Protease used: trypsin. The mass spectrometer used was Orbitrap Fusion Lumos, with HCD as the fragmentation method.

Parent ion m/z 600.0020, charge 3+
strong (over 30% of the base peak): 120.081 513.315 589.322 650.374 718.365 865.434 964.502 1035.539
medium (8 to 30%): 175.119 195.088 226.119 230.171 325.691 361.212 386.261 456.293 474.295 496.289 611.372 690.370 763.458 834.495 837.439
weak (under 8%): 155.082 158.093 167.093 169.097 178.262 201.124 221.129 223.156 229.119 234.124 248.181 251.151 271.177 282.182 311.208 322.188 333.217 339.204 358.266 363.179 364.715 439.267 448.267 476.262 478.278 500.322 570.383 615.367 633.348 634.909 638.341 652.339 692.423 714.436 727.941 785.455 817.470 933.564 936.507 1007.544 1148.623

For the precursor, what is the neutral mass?
Neutral mass = 3 × (m/z − 1.00728) = 1796.984 Da.

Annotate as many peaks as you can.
{"718.365": "b4", "865.434": "b5", "513.315": "y5", "650.374": "y6", "589.322": "b3", "120.081": "imm(F)", "964.502": "b6", "1035.539": "b7", "834.495": "y8", "325.691": "y6²⁺", "456.293": "y4", "837.439": "a5", "763.458": "y7", "175.119": "y1", "690.370": "a4", "230.171": "whole tag", "496.289": "y5-NH3", "361.212": "b1", "474.295": "b2", "195.088": "HG internal", "226.119": "GPA internal", "933.564": "y9", "936.507": "a6", "633.348": "y6-NH3", "439.267": "y4-NH3", "1148.623": "b8", "201.124": "LD-CO internal", "271.177": "y2-NH3", "251.151": "LH internal", "363.179": "HGPA internal", "339.204": "GPAL internal", "333.217": "a1", "322.188": "ALH internal", "158.093": "y1-NH3", "169.097": "PA internal", "1007.544": "a7", "155.082": "GP internal", "167.093": "HG-CO internal", "282.182": "PAL internal", "229.119": "LD internal", "223.156": "LH-CO internal", "817.470": "y8-NH3"}

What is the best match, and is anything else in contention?
[+229.1629]-MLDEFVALHGPALR (high)

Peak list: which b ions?
b1, b2, b3, b4, b5, b6, b7 and b8.